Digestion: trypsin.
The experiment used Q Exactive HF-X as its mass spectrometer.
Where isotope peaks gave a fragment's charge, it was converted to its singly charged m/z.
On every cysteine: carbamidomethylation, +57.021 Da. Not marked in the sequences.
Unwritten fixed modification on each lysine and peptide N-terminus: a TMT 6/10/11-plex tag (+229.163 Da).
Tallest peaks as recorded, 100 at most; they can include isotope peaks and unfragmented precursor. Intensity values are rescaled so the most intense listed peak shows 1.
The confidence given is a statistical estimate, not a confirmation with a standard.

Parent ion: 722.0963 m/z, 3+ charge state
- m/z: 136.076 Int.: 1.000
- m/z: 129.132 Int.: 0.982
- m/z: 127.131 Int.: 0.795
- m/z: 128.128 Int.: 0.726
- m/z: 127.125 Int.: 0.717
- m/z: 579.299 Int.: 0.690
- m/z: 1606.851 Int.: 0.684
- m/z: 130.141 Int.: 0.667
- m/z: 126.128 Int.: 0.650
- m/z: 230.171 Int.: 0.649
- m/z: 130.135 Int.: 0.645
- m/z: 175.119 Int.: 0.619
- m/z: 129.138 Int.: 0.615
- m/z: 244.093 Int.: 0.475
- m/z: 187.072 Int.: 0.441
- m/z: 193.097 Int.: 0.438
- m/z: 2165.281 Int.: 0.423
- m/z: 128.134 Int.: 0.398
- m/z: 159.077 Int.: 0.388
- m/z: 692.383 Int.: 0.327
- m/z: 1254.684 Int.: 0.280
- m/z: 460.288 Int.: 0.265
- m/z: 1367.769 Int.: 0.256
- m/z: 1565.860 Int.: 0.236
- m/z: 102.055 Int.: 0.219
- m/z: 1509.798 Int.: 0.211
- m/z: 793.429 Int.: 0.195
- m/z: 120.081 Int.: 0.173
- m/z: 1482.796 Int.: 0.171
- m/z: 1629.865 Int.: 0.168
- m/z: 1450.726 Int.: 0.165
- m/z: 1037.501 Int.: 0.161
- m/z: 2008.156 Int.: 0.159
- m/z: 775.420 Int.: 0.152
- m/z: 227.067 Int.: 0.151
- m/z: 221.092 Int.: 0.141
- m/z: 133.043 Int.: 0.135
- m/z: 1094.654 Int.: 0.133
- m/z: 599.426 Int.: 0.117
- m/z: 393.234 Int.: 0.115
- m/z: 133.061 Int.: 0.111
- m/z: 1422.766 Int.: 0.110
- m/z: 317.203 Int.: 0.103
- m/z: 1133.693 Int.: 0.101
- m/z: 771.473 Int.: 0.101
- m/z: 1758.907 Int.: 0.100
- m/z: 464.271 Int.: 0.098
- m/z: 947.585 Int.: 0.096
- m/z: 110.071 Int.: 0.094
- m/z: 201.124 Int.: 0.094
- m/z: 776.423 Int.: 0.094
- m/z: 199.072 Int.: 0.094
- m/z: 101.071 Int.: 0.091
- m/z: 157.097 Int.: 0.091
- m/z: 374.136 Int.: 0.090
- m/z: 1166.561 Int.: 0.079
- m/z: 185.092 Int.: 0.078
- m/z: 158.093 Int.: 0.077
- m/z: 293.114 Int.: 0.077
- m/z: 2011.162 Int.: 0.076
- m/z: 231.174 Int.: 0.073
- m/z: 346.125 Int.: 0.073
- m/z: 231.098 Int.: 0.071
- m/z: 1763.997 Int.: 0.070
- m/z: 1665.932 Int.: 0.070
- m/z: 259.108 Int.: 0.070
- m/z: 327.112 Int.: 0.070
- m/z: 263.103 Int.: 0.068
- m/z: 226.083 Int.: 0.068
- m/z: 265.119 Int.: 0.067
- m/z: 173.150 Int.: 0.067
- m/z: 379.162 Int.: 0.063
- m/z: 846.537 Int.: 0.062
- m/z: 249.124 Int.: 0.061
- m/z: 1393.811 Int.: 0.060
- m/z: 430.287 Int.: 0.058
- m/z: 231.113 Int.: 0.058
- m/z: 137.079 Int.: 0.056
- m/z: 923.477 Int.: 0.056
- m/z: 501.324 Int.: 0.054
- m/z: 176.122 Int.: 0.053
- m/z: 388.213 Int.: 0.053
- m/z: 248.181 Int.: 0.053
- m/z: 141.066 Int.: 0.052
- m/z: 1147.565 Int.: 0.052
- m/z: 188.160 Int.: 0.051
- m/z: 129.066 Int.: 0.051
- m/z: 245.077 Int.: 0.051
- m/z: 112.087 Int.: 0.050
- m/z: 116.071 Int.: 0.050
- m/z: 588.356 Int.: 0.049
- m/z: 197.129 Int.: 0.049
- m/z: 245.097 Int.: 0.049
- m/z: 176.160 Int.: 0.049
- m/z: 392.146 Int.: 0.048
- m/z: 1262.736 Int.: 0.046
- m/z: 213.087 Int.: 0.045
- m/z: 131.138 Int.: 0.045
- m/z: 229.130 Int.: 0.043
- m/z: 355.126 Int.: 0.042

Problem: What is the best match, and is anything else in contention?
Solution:
* SLASYGLKDGDVVILR 0.99

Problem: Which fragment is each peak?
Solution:
112.09  immonium R-NH3
126.13  reporter ion
127.13  reporter ion
127.13  reporter ion
128.13  reporter ion
128.13  reporter ion
129.13  reporter ion
129.14  reporter ion
130.14  reporter ion
130.14  reporter ion
131.14  reporter ion
136.08  immonium Y
137.08  immonium Y M+1
158.09  y1-NH3+
175.12  y1+
176.12  y1+ M+1
230.17  whole tag
231.17  whole tag M+1
317.20  b1+
430.29  b2+
501.32  b3+
588.36  b4+
599.43  y5+
771.47  y7+
1393.81  b9+
1565.86  b11+
1764.00  b13+